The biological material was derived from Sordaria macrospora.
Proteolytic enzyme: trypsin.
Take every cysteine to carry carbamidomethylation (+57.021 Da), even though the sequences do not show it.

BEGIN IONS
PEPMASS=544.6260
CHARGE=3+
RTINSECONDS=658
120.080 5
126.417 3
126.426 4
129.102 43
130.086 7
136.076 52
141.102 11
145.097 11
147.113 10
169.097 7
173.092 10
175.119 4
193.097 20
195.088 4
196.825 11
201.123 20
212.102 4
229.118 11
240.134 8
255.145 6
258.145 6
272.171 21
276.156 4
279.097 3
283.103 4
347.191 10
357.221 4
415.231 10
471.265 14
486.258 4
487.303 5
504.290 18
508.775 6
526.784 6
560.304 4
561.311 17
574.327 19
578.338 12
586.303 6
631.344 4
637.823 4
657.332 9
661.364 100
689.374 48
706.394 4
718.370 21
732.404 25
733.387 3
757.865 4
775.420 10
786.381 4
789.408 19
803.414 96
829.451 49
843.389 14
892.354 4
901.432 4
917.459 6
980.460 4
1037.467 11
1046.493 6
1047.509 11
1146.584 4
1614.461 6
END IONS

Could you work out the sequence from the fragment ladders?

Precursor m/z = 544.6260, charge = 3+, neutral mass = 1630.856 Da.

Reading from the C-terminal end, the y series starts at water plus a proton (19.018):
y1 175.119: +156.101 = R
y2 272.171: +97.052 = P
y4 487.303: +215.132 = a mass that would fit K + S
y5 574.327: +87.024 = S
y6 661.364: +87.037 = S
y7 732.404: +71.040 = A
y8 829.451: +97.047 = P
Final y -> MH+: 802.41 = unidentified residues

b series, N-terminal end first, starting from the mass of a proton (1.007):
b 357.221: +356.214 = unidentified residues
b 504.290: +147.069 = F
b 561.311: +57.021 = G
b 689.374: +128.063 = Q
b 803.414: +114.040 = N

So far the sequence reads (356.214 Da)FGQNPASS(215.132 Da)PR, with masses in place of the unread parts.

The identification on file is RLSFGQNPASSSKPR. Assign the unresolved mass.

356.214: RLS, 356.217 by calculation
215.132: SK, 215.127 by calculation
Calculated mass 1630.854 Da; observed 1630.856 Da.

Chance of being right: 0.99
Fragment assignments: 175.12 y1 | 272.17 y2 | 487.30 y4 | 574.33 y5 | 661.36 y6 | 732.40 y7 | 829.45 y8 | 415.23 y8++ | 357.22 b3 | 504.29 b4 | 561.31 b5 | 689.37 b6 | 803.41 b7 | 486.26 b9++ | 255.15 y2-NH3 | 786.38 b7-NH3 | 775.42 a7 | 141.10 internal PA-CO | 169.10 internal PA | 201.12 internal LS | 212.10 internal NP | 120.08 imm F